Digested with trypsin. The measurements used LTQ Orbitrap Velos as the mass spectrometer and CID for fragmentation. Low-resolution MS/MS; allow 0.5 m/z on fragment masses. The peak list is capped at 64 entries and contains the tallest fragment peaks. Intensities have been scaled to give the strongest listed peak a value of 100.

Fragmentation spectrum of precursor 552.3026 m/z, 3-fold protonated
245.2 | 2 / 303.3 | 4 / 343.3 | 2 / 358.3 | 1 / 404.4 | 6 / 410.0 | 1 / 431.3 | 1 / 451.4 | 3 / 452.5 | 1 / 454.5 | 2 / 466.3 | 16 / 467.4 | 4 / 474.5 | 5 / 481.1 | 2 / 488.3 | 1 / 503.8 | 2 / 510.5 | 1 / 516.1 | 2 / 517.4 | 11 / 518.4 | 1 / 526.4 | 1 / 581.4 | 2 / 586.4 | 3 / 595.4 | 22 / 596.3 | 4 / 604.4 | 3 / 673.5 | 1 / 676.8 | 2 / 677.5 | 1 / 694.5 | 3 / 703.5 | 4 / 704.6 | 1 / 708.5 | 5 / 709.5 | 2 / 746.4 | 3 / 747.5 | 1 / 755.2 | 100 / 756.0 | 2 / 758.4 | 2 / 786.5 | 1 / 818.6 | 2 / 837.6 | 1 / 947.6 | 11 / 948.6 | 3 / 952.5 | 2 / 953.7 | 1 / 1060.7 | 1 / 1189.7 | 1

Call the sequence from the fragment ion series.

The precursor ion at m/z 552.3026 carries charge 3+, so its neutral mass is 1653.886 Da.

The y series is read from the C-terminus and starts from water plus a proton (19.018):
y2 303.3: +284.3 = possibly F + H, or H + M(+15.99), or Q + R (order not shown)
y3 466.3: +163.0 = Y
y4 595.4: +129.1 = E
y5 708.5: +113.1 = L/I
y7 952.5: +244.0 = possibly D + E, or F + P, or L/I + M, or M(+15.99) + P (order not shown)
Going from the last y ion to the whole peptide (MH+): 702.4 = a gap, not read here

b series, reading in from the N-terminus, initial value a proton (1.007):
b1 404.4: +403.4 = V with the terminal +304.21
b3 604.4: +200.0 = possibly A + E, or L/I + S, or T + V (order not shown)
b4 703.5: +99.1 = V
b5 818.6: +115.1 = D
b6 947.6: +129.0 = E
b7 1060.7: +113.1 = L/I
b8 1189.7: +129.0 = E
Mass difference, last b ion to MH+ minus H2O: 447.2 = a gap, not read here

Sequence with mass gaps: (itraq8)-V[200.0]VDELEY[284.3]. Mass does not tell L from I, so L stands for either.

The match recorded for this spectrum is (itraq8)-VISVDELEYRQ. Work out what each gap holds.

Gap 200.0 -> IS (200.116)
Gap 284.3 -> RQ (284.160)
Its calculated mass is 1653.888 Da, and the precursor gives 1653.886.

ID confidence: 0.99
Labelled peaks:
303.3 → y2
404.4 → b1
466.3 → y3
467.4 → y3 isotope
474.5 → b6^2
517.4 → b2 or y8-H2O^2
595.4 → y4
596.3 → y4 isotope
604.4 → b3
703.5 → b4
704.6 → b4 isotope
708.5 → y5
709.5 → y5 isotope
755.2 → b10^2
818.6 → b5
947.6 → b6
948.6 → b6 isotope
952.5 → y7
953.7 → y7 isotope
1060.7 → b7
1189.7 → b8